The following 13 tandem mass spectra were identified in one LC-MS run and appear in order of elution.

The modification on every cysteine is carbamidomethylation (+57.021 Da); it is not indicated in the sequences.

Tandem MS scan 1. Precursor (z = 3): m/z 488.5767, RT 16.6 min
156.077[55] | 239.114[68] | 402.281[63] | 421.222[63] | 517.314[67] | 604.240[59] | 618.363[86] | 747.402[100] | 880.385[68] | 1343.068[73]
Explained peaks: y3 (402.281); y4 (517.314); y5 (618.363); y6 (747.402); b5 (604.240); internal HT (239.114)
Call: SDHTYIETDKVR
Posterior probability: 0.90

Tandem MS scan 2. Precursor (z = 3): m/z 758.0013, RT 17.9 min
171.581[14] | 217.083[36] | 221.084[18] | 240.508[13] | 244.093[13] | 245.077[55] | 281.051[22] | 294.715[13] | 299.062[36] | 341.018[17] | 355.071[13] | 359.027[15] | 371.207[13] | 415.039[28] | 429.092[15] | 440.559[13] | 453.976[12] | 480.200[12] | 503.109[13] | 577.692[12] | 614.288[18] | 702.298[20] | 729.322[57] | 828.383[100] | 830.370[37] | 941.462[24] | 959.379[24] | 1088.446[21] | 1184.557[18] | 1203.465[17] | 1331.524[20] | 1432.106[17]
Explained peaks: y3 (371.207); y5 (614.288); y6 (729.322); y7 (828.383); y8 (941.462); y10 (1184.557); b2 (245.077); b6 (702.298); b8 (959.379); b8++ (480.200); b9 (1088.446); b10 (1203.465); b11 (1331.524); a2 (217.083); internal DQ (244.093)
Call: DEAKEEQEEDQLVDENSHK
Posterior probability: 0.99

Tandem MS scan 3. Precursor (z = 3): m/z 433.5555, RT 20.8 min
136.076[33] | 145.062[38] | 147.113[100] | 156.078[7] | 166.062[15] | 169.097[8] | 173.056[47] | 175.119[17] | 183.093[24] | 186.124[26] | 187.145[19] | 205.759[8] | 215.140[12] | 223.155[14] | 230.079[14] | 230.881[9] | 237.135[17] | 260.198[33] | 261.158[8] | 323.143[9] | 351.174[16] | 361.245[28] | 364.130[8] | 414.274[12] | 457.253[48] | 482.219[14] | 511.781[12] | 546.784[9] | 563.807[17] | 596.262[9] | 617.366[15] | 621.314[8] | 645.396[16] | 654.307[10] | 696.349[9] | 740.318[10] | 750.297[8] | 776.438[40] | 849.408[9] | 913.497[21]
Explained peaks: y1 (147.113); y2 (260.198); y3 (361.245); y6 (645.396); y7 (776.438); y8 (913.497); y8++ (457.253); y10++ (563.807); y11++ (621.314); b2 (173.056); y4-H2O (414.274); b7-H2O (750.297); a2 (145.062); internal TI-CO (187.145); internal TI (215.140); internal DN (230.079); internal VH (237.135); internal NVHM (482.219)
Call: GDNVHMNVATIK
Posterior probability: 0.99

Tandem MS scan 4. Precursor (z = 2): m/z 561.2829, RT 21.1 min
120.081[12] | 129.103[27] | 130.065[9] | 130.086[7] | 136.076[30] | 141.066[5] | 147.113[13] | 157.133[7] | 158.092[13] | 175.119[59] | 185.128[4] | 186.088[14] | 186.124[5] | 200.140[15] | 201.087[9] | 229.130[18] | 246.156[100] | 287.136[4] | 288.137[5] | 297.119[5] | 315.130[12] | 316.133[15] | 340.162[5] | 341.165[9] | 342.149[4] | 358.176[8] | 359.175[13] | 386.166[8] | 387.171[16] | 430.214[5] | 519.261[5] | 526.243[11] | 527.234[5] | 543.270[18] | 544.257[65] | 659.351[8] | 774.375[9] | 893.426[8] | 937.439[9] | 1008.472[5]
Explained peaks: y1 (175.119); y5 (659.351); y6 (774.375); y7 (937.439); y8 (1008.472); b2 (185.128); y1-NH3 (158.092); y2-NH3 (287.136); a2 (157.133); Y immonium (136.076)
Call: LAYDQLNER
Posterior probability: 0.99

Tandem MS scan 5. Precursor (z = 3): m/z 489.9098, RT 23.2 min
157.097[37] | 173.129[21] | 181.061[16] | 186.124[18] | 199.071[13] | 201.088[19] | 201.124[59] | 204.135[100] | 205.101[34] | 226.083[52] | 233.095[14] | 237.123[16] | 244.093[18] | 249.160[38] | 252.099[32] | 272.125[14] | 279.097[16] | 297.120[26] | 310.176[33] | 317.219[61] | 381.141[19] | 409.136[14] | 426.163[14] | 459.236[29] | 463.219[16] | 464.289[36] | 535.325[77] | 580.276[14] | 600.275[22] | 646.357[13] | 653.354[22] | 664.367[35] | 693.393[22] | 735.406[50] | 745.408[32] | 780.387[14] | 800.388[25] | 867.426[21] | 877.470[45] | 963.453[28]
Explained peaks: y4 (463.219); y5 (600.275); y7 (800.388); y8 (963.453); a2 (249.160)
Call: LYDIYTVHSNDK
Posterior probability: 0.90
Looks chimeric with: ENAEAFLGK, 2+, precursor 489.75. Ions: y2 (204.135); b2 (244.093); y3 (317.219); y4 (464.289); y5 (535.325); y6 (664.367); y7 (735.406)

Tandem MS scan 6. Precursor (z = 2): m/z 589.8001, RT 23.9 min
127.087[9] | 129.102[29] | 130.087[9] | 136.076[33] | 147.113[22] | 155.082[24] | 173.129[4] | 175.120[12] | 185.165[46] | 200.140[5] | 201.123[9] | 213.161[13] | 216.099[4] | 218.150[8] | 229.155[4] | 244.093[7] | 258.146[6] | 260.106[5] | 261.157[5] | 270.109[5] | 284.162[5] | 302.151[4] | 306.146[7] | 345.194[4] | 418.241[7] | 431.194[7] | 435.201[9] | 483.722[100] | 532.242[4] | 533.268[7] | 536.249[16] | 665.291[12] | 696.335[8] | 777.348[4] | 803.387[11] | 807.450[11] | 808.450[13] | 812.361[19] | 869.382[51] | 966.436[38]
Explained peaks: y1 (147.113); y3 (435.201); y4 (536.249); y5 (665.291); y6 (812.361); y7 (869.382); y8 (966.436); y8++ (483.722); b2 (213.161); y1-H2O (129.102); y1-NH3 (130.087); y2-NH3 (258.146); a2 (185.165); internal PG-CO (127.087); internal PG (155.082); internal PGF (302.151); internal PGFE (431.194); internal PGFET (532.242)
Call: LVPGFETCQK
Posterior probability: 0.99

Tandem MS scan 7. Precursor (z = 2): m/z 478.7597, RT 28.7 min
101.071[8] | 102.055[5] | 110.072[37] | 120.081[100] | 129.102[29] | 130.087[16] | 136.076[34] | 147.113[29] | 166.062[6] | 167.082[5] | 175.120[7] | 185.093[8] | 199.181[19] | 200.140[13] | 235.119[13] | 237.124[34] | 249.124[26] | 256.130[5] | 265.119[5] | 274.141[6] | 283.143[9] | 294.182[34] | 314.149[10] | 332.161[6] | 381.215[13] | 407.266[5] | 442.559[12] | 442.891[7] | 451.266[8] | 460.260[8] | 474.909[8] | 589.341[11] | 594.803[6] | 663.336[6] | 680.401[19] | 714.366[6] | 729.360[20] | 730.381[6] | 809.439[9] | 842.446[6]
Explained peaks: y1 (147.113); y2 (294.182); y3 (407.266); y6 (680.401); y7 (809.439); b6 (663.336); y1-H2O (129.102); y1-NH3 (130.087); a2 (249.124); internal SSV-H2O (256.130); internal SSV (274.141); E immonium (102.055); F immonium (120.081)
Call: FESSVLFK
Posterior probability: 0.99

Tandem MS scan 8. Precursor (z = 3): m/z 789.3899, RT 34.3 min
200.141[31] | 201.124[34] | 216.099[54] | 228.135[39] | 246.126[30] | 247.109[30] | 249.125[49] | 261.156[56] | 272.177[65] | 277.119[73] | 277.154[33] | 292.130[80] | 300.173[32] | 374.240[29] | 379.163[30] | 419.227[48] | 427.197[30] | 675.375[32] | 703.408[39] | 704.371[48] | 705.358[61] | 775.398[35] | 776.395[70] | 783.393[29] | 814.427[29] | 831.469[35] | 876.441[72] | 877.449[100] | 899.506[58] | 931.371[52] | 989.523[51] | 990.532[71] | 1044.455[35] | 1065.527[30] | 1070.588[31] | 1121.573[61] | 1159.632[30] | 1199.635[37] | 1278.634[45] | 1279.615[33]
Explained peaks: y2 (261.156); y3 (374.240); y6 (703.408); y10 (1159.632); b2 (292.130); b7 (931.371); b8 (1044.455); y5-NH3++ (300.173); y7-NH3 (814.427); a3 (379.163); precursor-H2O+++ (783.393)
Call: QYDHCLNIYNTLQSEIINK
Posterior probability: 0.90

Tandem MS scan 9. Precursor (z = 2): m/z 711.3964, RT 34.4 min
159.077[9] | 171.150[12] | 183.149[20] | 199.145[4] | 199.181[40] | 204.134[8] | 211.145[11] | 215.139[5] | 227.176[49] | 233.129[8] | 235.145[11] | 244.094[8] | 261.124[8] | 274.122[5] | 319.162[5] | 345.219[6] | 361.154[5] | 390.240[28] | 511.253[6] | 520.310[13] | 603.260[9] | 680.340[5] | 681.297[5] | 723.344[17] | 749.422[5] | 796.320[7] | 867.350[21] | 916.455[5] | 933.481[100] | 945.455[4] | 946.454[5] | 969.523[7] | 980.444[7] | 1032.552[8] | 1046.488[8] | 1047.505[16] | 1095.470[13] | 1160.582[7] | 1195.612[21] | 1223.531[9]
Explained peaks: y6 (723.344); y8 (933.481); y9 (1032.552); y10 (1195.612); b2 (227.176); b3 (390.240); y8-NH3 (916.455); a2 (199.181); internal PL-CO (183.149); internal PL (211.145)
Call: IIYVPLPNYSSR
Posterior probability: 0.90

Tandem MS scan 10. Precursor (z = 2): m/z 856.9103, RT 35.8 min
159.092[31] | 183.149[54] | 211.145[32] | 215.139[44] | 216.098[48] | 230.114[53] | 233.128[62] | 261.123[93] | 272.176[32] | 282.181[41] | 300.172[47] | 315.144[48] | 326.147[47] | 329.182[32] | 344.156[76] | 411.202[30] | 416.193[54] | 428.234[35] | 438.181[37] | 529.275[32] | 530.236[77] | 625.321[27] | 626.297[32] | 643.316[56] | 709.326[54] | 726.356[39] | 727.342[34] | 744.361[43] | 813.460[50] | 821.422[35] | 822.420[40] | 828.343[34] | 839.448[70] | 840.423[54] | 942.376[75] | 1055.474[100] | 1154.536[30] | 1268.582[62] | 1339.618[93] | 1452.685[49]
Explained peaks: y3 (438.181); y6 (828.343); y7 (942.376); y8 (1055.474); y9 (1154.536); y10 (1268.582); y11 (1339.618); y12 (1452.685); b2 (261.123); a2 (233.128); internal PIA (282.181)
Call: YPIANVLNFNECMK
Posterior probability: 0.99

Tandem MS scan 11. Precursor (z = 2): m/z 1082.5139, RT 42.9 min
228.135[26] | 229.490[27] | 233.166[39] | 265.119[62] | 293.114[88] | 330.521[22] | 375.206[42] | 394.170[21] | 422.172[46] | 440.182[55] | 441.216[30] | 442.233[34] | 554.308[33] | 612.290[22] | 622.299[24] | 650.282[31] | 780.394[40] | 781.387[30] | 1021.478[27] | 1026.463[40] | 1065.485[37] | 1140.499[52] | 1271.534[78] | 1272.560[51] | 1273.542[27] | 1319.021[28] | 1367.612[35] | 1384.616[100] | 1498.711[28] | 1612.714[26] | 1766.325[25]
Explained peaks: y3 (441.216); y4 (554.308); y8 (1026.463); y9 (1140.499); y10 (1271.534); y11 (1384.616); b2 (293.114); b3 (440.182); b6 (780.394); y11-NH3 (1367.612); b3-H2O (422.172); b5-NH3 (650.282); a2 (265.119); internal LN (228.135)
Call: EYFLNIIMNENNDLYMK
Posterior probability: 0.99

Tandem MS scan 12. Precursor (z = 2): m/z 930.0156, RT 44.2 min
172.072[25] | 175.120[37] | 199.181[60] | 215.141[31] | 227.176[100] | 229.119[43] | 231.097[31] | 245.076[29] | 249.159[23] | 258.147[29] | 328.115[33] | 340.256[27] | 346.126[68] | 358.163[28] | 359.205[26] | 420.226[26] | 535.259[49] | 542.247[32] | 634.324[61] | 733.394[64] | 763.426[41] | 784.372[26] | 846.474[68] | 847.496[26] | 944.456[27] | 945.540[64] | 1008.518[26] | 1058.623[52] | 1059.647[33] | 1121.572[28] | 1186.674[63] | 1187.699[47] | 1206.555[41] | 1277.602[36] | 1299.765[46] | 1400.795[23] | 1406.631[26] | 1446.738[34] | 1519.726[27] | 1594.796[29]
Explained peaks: y3 (420.226); y4 (535.259); y5 (634.324); y6 (733.394); y7 (846.474); y8 (945.540); y9 (1058.623); y10 (1186.674); y11 (1299.765); y12 (1400.795); b2 (229.119); b3 (358.163); b5-H2O (542.247); b7-NH3 (784.372); internal TL (215.141); internal ET (231.097); internal DE (245.076); internal DET-H2O (328.115); internal DET (346.126)
Call: IDETTLQLVIVVDCLK
Posterior probability: 0.99

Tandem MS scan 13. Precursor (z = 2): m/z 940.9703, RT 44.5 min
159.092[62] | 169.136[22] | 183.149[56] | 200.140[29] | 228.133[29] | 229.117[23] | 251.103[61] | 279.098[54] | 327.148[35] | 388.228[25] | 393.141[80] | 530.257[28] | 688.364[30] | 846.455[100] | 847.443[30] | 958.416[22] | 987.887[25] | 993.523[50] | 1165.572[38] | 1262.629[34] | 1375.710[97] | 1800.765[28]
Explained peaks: y7 (846.455); y8 (993.523); y10 (1165.572); y12 (1375.710); y12++ (688.364); b2 (279.098); b3 (393.141); a2 (251.103); internal NL-CO (200.140); internal NL (228.133); internal PLGDF (530.257)
Call: DYNLPLGDFPPVQFMK
Posterior probability: 0.90

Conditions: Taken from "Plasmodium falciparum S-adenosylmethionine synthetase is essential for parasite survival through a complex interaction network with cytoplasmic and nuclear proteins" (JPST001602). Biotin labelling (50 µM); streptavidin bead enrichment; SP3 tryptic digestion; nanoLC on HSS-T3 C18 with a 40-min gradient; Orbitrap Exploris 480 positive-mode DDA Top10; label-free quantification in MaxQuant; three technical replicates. Experimental condition: organism: Plasmodium falciparum; strain: NF54; extract: streptavidin pull-down of biotinylated proteins; method: nanoLC-MS/MS Orbitrap Exploris 480 DDA positive mode. The proteins had been digested by trypsin. Peptide fragmentation: HCD.